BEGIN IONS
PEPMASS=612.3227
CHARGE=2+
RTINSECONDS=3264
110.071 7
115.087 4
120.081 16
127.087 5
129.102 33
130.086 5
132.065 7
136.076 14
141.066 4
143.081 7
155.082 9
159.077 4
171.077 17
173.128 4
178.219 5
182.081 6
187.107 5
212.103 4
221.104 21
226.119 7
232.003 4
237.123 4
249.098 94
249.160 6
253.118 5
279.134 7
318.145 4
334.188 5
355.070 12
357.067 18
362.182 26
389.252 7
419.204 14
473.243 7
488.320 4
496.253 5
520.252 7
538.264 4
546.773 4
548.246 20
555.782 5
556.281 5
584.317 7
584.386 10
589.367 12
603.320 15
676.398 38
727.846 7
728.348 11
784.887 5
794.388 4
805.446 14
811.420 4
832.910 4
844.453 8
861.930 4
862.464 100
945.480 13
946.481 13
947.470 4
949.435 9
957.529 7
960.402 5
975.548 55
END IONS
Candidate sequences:
- (pyro)-QHLGESTVRTI: very high, 99%
Formula: C52H86N16O18
Error: +0.2 ppm
Backbone bonds with an ion: 9 of 10
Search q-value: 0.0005
Organism: Homo sapiens
Explained peaks:
- y8, 862.464
- b2, 249.098
- y9, 975.548
- y6, 676.398
- b3, 362.182
- a2, 221.104
- b5, 548.246
- precursor-H2O++, 603.320
- b4, 419.204
- y7, 805.446
- y5, 589.367
- y8-H2O, 844.453
- immonium H, 110.071
- a5, 520.252
- y9-H2O, 957.529
- y3, 389.252
- a3, 334.188
- b9++, 496.253
- y4, 488.320
- b10-NH3++, 538.264
- b10++, 546.773
- b6++, 318.145

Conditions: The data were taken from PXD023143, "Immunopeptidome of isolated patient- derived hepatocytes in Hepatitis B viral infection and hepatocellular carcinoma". Sample species: Homo sapiens. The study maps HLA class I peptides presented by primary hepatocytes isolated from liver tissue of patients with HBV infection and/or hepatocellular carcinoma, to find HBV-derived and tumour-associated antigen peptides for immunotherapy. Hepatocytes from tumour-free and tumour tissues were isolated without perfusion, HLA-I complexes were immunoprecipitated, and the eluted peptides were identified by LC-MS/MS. No protease digestion was performed before the peptides were measured. The fragmentation method was HCD, and the measurements were made on Orbitrap Fusion Lumos.